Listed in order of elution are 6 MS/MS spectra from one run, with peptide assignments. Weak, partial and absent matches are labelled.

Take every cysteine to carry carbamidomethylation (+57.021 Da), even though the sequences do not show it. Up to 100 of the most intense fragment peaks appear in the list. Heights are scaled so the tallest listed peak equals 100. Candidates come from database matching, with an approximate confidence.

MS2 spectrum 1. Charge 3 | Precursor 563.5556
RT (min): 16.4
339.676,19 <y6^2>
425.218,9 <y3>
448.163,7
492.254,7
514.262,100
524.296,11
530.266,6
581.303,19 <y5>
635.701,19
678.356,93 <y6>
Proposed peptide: YHGHSM[Oxidation]S[Phospho]DPGVSYR
Assignment confidence: less likely, 25%
Next best: YHGHS[Phospho]M[Oxidation]SDPGVSYR (less likely, 25%); Y[Phospho]HGHSM[Oxidation]SDPGVSYR (less likely, 10%); something unlisted (about even, 40%)
Localization is not certain.

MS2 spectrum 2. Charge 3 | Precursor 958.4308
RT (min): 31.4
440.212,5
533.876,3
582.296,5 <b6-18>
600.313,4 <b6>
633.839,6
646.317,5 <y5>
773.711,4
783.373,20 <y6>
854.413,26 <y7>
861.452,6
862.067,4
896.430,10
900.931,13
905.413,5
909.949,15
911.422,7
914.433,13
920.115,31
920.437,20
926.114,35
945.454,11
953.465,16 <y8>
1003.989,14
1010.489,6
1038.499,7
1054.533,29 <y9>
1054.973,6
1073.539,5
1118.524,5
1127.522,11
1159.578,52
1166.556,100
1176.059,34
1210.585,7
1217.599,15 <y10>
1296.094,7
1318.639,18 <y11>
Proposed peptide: RAPSTSPS[Phospho]FEGTQETYTVAHEENVR
Assignment confidence: less likely, 35%
Next best: RAPSTS[Phospho]PSFEGTQETYTVAHEENVR (less likely, 20%); RAPSTSPSFEGT[Phospho]QETYTVAHEENVR (less likely, 20%); RAPS[Phospho]TSPSFEGTQETYTVAHEENVR (less likely, 5%); something unlisted (less likely, 20%)
Localization is not certain.
Source protein: MAPK regulated corepressor interacting protein 2 (MCRIP2, Q9BUT9)

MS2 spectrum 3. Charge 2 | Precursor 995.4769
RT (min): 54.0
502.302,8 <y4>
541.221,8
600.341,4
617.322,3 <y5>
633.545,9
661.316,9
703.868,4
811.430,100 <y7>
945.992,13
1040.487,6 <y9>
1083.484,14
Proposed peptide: VLAGETLS[Phospho]VNDPPDVLDR
Assignment confidence: about even, 40%
Next best: VLAGET[Phospho]LSVNDPPDVLDR (less likely, 20%); something unlisted (about even, 40%)
Localization is not certain.

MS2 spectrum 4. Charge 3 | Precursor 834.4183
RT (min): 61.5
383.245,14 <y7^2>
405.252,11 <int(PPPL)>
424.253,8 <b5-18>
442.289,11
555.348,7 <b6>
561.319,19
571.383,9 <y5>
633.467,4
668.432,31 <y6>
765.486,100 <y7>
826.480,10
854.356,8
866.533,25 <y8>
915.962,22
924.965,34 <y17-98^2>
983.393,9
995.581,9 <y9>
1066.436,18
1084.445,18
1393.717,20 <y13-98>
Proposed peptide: ASLVALPEQTAS[Phospho]EEETPPPLLTK
Assignment confidence: more likely than not, 75%
Next best: ASLVALPEQT[Phospho]ASEEETPPPLLTK (less likely, 10%)
Localization is not certain.
Source protein: Apoptotic chromatin condensation inducer in the nucleus (ACIN1, Q9UKV3)

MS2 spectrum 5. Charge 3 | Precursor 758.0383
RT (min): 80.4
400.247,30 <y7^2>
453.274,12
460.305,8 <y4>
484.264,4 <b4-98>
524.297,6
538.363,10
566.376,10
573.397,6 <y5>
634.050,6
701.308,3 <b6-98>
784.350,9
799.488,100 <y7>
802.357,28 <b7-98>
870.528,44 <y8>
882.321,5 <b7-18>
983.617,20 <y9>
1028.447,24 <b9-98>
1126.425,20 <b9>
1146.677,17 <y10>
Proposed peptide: T[Phospho]WTLCGTPEYLAPEIILSK
Assignment confidence: about even, 45%
Next best: TWTLCGT[Phospho]PEYLAPEIILSK (less likely, 35%); TWT[Phospho]LCGTPEYLAPEIILSK (less likely, 20%)
Localization is not certain.

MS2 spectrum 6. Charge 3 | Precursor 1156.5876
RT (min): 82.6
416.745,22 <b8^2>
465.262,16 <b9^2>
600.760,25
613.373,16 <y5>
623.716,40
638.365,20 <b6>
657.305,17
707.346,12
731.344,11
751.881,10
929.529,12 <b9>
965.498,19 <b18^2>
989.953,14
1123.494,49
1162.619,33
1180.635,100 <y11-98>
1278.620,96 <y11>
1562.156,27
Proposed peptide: ALRPEAPPPPPPAFSFQEFLPSLNSS[Phospho]PLDIR
Assignment confidence: about even, 40%
Next best: ALRPEAPPPPPPAFSFQEFLPSLNS[Phospho]SPLDIR (less likely, 10%); ALRPEAPPPPPPAFSFQEFLPS[Phospho]LNSSPLDIR (less likely, 5%); something unlisted (about even, 45%)
Localization is not certain.

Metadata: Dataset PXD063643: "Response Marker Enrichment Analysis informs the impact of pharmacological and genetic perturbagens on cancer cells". Biological source: Homo sapiens. The digestion used trypsin. Acquisition was done on Q Exactive.